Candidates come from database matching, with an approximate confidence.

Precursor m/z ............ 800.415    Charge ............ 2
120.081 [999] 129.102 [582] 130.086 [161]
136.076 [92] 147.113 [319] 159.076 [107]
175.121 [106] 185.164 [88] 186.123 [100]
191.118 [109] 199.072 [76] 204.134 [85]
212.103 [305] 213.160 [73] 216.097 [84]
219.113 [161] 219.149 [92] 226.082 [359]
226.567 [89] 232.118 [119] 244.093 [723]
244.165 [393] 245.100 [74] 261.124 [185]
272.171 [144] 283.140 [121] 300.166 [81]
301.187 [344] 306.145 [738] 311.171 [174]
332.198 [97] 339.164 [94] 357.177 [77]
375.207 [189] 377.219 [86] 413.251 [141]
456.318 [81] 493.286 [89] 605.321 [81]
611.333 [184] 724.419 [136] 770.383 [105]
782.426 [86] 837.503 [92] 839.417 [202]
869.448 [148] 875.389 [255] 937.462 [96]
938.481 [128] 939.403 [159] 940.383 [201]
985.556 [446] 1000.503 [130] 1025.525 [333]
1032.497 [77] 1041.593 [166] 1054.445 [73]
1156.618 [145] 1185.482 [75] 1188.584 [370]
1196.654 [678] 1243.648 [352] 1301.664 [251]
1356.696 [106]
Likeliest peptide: ENISDGFIIHVMPK [near certain]
Modifications: none | Molecular formula: C72H114N18O21S | Theoretical neutral mass: 1598.8127 Da | Share of listed intensity explained: 39% | Cleavages seen: 10 of 13 | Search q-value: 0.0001 | Precursor neutral mass: 1598.815 Da
Interpreted peaks: F immonium (120.081); b2 (244.093); y1-H2O (129.102); y2 (244.165); b2-H2O (226.082); y11 (1243.648); y1 (147.113); y3 (375.207); y5 (611.333); y9 (1041.593); y1-NH3 (130.086); y10 (1156.618); y6 (724.419); b3-H2O (339.164); y7 (837.503); a2 (216.097); b3 (357.177)

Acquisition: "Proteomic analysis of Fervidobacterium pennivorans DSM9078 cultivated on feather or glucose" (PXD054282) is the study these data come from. The origin of the sample is Fervidobacterium pennivorans DSM 9078. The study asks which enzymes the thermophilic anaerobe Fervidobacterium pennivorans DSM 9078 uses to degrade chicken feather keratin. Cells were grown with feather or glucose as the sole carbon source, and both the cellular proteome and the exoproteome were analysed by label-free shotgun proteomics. Sample conditions: strain: DSM 9078; genome: CP003260. Protease for the digest: trypsin. MS instrument: Orbitrap Exploris 480.